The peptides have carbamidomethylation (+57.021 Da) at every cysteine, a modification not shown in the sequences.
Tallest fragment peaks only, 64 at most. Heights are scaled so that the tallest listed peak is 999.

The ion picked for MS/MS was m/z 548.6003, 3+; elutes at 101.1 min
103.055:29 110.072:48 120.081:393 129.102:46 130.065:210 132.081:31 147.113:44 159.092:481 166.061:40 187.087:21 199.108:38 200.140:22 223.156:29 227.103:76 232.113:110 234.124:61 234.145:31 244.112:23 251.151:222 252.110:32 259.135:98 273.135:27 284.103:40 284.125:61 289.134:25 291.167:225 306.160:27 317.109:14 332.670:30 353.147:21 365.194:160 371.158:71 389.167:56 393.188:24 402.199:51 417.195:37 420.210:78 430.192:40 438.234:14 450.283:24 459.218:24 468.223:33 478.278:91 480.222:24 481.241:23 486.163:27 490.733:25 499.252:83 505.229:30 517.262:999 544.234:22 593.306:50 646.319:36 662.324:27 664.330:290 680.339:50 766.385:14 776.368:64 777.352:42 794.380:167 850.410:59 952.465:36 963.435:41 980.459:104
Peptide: LHNLN[Deamidated]SNWFPEGSK [0.99]
Chemical formula: C74H106N20O23; Monoisotopic mass: 1642.7740 Da; Precursor error: +3.1 ppm; Intensity explained: 83%; Backbone bonds with an ion: 12 of 13; Precursor neutral mass: 1642.779 Da
Peaks accounted for: 110.072: imm. H, 120.081: imm. F, 129.102: y1-H2O, 147.113: y1, 159.092: imm. W, 199.108: int PE-CO, 223.156: a2, 227.103: int PE, 234.145: y2, 251.151: b2, 252.110: int HN, 259.135: y5++, 284.125: int PEG, 291.167: y3, 317.109: int N[Deamidated]SN, 332.670: y6++, 365.194: b3, 371.158: int PEGS, 402.199: y4-H2O, 417.195: y7-NH3++, 420.210: y4, 430.192: int NLN[Deamidated]S, 450.283: a4, 478.278: b4, 480.222: int HNLN[Deamidated], 490.733: b8++, 499.252: y5-H2O, 517.262: y5, 593.306: b5, 646.319: y6-H2O, 662.324: b6-H2O, 664.330: y6, 680.339: b6, 766.385: a7, 776.368: b7-H2O, 777.352: b7-NH3, 794.380: b7, 850.410: y7, 952.465: a8, 963.435: b8-NH3, 980.459: b8

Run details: Sampled organism(s): Homo sapiens. The sample: material: stimulated saliva; extract: LysC and trypsin digest; method: nano-LC C18 reversed phase, Q Exactive HF, top12 DDA HCD. Peptides were generated by digestion with trypsin. Fragmentation mode: HCD.